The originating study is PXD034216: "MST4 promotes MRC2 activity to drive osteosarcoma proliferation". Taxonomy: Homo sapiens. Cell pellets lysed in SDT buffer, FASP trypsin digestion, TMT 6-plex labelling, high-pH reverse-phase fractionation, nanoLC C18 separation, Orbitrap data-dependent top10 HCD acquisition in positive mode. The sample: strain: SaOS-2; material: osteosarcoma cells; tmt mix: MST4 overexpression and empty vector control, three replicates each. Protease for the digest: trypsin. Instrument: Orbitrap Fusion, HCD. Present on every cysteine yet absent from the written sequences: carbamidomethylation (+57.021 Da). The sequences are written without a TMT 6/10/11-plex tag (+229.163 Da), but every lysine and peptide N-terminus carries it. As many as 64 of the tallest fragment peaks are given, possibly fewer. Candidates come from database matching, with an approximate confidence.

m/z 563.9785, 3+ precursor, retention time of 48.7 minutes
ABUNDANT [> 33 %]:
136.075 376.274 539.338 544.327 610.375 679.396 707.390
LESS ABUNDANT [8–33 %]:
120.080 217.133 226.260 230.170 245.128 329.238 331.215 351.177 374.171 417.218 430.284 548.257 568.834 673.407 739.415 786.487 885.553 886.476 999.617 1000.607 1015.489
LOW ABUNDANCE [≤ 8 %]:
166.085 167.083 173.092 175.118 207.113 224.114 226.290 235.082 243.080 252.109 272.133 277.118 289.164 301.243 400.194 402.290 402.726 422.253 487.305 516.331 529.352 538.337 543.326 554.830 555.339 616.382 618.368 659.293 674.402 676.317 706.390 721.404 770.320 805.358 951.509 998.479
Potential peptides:
1. VTGGYPFEAYK: 99%
Modified residues: only the fixed ones; Error: -2.5 ppm; Share of listed intensity explained: 72%; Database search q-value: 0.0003; Species: Homo sapiens; Measured neutral mass: 1688.914 Da
Assignments: {"b5": 707.390, "b4": 544.327, "immonium Y": 136.075, "a5": 679.396, "y1": 376.274, "y3": 610.375, "y2": 539.338, "internal PF-CO": 217.133, "intact tag": 230.170, "b2": 430.284, "y4": 739.415, "internal PF": 245.128, "immonium F": 120.080, "b1": 329.238, "y5": 886.476, "internal PFE": 374.171, "b3": 487.305, "y4-H2O": 721.404, "a1": 301.243, "a4": 516.331, "b7": 951.509, "a2": 402.290, "internal FE": 277.118}